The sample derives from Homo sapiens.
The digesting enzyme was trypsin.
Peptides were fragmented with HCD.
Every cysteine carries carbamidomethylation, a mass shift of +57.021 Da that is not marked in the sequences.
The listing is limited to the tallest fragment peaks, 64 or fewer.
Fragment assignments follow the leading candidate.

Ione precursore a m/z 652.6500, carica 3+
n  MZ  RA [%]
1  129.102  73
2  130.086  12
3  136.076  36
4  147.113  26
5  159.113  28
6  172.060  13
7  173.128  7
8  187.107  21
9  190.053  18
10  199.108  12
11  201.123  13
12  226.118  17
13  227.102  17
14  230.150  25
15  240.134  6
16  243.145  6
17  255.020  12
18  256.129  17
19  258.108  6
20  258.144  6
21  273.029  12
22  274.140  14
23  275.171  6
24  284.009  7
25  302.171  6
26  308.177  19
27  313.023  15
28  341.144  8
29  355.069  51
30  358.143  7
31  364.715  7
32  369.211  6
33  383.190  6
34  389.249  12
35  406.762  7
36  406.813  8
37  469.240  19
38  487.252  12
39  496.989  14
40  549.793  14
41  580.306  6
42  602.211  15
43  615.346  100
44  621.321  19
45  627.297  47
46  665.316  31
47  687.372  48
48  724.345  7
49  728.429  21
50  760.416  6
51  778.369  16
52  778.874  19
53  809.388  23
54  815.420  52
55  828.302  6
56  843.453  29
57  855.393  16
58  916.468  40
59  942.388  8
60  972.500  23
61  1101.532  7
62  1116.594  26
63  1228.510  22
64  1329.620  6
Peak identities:
147.113 y1
389.249 y3
615.346 y5
308.177 y5 2+
728.429 y6
364.715 y6 2+
843.453 y7
972.500 y8
1101.532 y9
1329.620 y11
665.316 y11 2+
778.369 y13 2+
172.060 b1
627.297 b5
724.345 b6
855.393 b7
1228.510 b10
129.102 y1-H2O
130.086 y1-NH3
383.190 b3-H2O
341.144 internal PEN
358.143 internal EPM
469.240 internal PENK
602.211 internal PMEED
778.874 y13 2+ isotope
Candidates:
1. (+42.01)-ETKPEPMEEDLPENKK (0.90)
Modifications: acetylation on the N-terminus; Chemical formula: C83H134N20O32S; Theoretical neutral mass: 1954.9194 Da; From protein: Stress-induced-phosphoprotein 1 (STIP1, P31948); Position in protein: 208-223; Protein's organism: Homo sapiens